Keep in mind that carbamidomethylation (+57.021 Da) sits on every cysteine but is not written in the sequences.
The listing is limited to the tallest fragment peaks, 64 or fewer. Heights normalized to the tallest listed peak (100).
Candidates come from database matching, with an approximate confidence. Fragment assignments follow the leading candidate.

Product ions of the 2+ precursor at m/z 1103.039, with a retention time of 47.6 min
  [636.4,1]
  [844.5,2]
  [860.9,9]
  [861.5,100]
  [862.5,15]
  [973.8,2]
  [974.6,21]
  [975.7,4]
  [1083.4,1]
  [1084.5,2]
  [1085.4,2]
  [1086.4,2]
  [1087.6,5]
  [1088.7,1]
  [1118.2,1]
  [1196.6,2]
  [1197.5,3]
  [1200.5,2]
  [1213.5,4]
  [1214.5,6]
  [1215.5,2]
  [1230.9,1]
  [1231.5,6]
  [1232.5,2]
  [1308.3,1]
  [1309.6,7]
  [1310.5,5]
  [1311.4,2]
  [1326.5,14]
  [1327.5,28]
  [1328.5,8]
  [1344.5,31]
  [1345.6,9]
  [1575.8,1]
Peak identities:
* 861.5 = y7
* 1344.5 = b12
* 1327.5 = b12-17
* 974.6 = y8
* 862.5 = y7+i
* 1326.5 = b12-18
* 1345.6 = b12+i
* 1328.5 = b12-17+i
* 1214.5 = b11-17
* 1231.5 = b11
* 1087.6 = y9
* 1213.5 = b11-18
* 975.7 = y8+i
* 1232.5 = b11+i
* 844.5 = y7-17
* 1215.5 = b11-17+i
* 636.4 = y5
* 1088.7 = y9+i
Candidates, best first: {"NTNDANSCQIIIPQNQVNR(+6.02)": 0.90}
Residues whose order the peaks leave open: N1-I10, P13-Q14, N15-R19

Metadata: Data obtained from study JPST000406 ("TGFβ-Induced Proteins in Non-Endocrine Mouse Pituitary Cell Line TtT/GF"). organism=Mus musculus. Sample conditions: strain: TtT/GF; material: cultured cells; silac mix: vehicle (light) and TGFβ (heavy); fraction: fraction 6. The protease used was trypsin. MS used: LTQ Orbitrap. Fragment tolerance: 0.5 m/z.